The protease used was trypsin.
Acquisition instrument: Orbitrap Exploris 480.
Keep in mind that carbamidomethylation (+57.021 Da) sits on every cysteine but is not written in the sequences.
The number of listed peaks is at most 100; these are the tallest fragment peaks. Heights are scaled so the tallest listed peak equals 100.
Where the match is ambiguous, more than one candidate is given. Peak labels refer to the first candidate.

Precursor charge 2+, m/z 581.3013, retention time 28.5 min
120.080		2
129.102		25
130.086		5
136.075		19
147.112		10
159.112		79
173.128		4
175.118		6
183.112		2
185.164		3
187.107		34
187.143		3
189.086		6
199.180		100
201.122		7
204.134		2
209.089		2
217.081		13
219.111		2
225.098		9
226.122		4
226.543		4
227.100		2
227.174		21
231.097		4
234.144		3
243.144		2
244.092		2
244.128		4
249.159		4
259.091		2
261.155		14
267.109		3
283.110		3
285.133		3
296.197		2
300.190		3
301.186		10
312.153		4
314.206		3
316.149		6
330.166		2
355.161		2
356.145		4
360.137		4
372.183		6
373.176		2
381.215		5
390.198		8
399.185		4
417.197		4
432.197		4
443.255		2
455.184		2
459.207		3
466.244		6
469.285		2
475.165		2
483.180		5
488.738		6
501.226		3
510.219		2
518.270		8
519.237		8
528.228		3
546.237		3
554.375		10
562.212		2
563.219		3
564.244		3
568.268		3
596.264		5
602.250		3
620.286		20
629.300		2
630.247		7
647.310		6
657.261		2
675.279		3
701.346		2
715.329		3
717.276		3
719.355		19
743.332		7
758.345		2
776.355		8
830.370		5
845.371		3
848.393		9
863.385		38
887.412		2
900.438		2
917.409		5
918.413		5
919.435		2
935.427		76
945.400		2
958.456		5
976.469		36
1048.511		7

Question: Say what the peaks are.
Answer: y1 +K = 147.11, y2 +N = 261.16, y3 +E = 390.20, y4 +E = 519.24, y5 +T = 620.29, y6 +V = 719.36, y7 +E = 848.39, y8 +S = 935.43, y9 +I = 1048.51, b2 +LI = 227.17, b3 +S = 314.21, y1-18 = 129.10, y1-17 = 130.09, y2-18 = 243.14, y2-17 = 244.13, y3-18 = 372.18, y4-18 = 501.23, y6-18 = 701.35, y8-18 = 917.41, b3-18 = 296.20, a2 = 199.18, internal ISE-18 = 312.15, internal SEV = 316.15, internal ISE = 330.17, internal TEE = 360.14, internal SEVT = 417.20, internal EVTE = 459.21, y8-18+i = 918.41

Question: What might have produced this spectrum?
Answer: LISEVTEENK
How sure: 0.99
Other possibilities: none

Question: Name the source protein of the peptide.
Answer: ATPase family protein associated with various cellular activities (AAA) (Ferpe_1504, H9UDI0), residues 341 to 350.